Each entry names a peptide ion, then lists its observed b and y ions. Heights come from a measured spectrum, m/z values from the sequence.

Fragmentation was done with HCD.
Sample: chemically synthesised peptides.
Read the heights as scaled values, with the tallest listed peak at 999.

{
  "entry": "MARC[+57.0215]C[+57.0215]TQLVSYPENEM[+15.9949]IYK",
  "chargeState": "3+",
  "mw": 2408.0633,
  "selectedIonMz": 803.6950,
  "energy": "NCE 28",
  "peak_mz": [147.113, 310.176, 390.651, 454.680, 511.222, 520.242, 601.774, 604.273, 813.381, 908.354, 920.395, 942.424, 1021.438, 1039.476, 1120.506, 1202.540, 1207.538, 1289.572, 1370.601, 1388.640],
  "rel": [80, 80, 60, 380, 320, 480, 100, 100, 100, 300, 40, 80, 360, 999, 120, 140, 140, 380, 160, 100],
  "ion": ["y1", "y2", "b6 2+", "b7 2+", "b8 2+", "y8 2+", "y9 2+", "b10 2+", "y6", "b7", "b15 2+", "y7", "b8", "y8", "b9", "y9", "b10", "y10", "b11", "y11"]
}

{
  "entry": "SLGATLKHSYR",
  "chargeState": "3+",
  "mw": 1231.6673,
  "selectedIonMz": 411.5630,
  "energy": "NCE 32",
  "peak_mz": [175.119, 201.123, 258.145, 281.640, 338.182, 345.688, 402.230, 425.214, 452.754, 488.272, 516.783, 562.273, 573.325, 690.368, 803.452, 904.500],
  "rel": [180, 200, 40, 120, 60, 110, 120, 300, 220, 110, 999, 929, 50, 470, 140, 60],
  "ion": ["y1", "b2", "b3", "y4 2+", "y2", "y5 2+", "y6 2+", "y3", "y7 2+", "y8 2+", "y9 2+", "y4", "y10 2+", "y5", "y6", "y7"]
}

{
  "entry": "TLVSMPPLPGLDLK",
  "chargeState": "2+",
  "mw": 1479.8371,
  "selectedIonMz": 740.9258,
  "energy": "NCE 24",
  "peak_mz": [215.139, 260.197, 314.207, 401.239, 475.289, 532.280, 540.810, 633.860, 642.382, 839.470, 852.519, 949.572, 1080.612, 1167.644, 1266.713],
  "rel": [200, 20, 90, 70, 140, 80, 30, 10, 90, 20, 60, 999, 60, 180, 60],
  "ion": ["b2", "y2", "b3", "b4", "y9 2+", "b5", "y10 2+", "y12 2+", "y6", "b8", "y8", "y9", "y10", "y11", "y12"]
}

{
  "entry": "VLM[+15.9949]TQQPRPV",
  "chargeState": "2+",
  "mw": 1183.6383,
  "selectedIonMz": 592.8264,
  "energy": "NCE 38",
  "peak_mz": [213.160, 215.139, 360.195, 371.240, 461.243, 468.293, 534.287, 596.352, 724.410, 825.458, 972.493, 1085.577],
  "rel": [320, 240, 100, 90, 20, 999, 10, 350, 400, 949, 230, 20],
  "ion": ["b2", "y2", "b3", "y3", "b4", "y4", "b9 2+", "y5", "y6", "y7", "y8", "y9"]
}